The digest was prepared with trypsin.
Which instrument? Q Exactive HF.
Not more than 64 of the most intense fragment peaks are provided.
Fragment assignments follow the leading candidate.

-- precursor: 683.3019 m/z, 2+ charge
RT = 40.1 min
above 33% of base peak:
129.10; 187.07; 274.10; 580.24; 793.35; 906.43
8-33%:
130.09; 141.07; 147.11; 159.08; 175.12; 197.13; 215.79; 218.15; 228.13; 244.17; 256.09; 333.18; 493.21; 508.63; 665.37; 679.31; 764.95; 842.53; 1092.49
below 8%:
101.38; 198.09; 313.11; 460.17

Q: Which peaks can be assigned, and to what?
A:
147.11  y1
218.15  y2
333.18  y3
493.21  y4
580.24  y5
679.31  y6
793.35  y7
906.43  y8
1092.49  y10
187.07  b2
274.10  b3
460.17  b5
129.10  y1-H2O
130.09  y1-NH3
256.09  b3-H2O
313.11  b4-H2O
159.08  a2
228.13  int(IN)

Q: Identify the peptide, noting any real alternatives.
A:
1. ADSGEINVSC(+57.02)DAK | 99%

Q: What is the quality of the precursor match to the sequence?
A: The theoretical value, m/z 683.3012, yields a relative error of +1.1 ppm.